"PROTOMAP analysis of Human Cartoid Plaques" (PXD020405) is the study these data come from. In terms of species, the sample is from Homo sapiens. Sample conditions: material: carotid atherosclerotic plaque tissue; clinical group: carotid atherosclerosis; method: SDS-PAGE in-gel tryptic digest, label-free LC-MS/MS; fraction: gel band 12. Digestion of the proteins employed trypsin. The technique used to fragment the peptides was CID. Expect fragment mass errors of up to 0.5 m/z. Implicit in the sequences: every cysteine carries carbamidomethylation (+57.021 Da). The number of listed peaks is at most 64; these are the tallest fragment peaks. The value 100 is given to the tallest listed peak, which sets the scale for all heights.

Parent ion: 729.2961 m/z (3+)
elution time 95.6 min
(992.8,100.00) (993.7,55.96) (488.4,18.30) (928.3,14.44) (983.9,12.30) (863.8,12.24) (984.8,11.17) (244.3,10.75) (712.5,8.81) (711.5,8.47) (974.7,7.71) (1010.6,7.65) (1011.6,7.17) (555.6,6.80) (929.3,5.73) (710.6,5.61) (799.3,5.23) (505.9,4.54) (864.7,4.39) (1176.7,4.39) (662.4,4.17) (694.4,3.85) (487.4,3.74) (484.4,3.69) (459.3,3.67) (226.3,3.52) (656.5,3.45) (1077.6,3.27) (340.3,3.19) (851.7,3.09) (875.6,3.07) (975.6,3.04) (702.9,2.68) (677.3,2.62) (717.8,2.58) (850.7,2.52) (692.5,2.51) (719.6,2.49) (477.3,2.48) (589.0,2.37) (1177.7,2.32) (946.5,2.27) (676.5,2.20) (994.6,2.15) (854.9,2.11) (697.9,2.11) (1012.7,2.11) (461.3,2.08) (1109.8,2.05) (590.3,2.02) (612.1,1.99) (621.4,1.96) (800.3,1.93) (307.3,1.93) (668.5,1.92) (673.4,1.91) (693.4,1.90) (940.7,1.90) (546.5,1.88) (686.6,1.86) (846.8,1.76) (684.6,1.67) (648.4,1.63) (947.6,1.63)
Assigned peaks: y_4-H2O = 459.3 | b_3 = 461.3 | y_4 = 477.3 | y_9++ = 505.9 | y_13++ = 697.9 | y_16++ = 863.8 | y_17++ = 928.3 | y_18-NH3++ or y_18-H2O++ = 983.9 | y_18++ = 992.8 | b_9 = 1077.6
Assignment: [+42.0106]-CEEEDSTALVCDNGSGLCK (high)
Precursor error: +2.5 ppm; Matched intensity: 37%; Cleavages seen: 7 of 18; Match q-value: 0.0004; Protein: Actin, aortic smooth muscle (ACTA2, P62736); Location: 2-20; Species: Homo sapiens; Neutral mass: 2184.866 Da; Order not shown by the fragments: E4-S6, T7-L9, C11-S15, G16-K19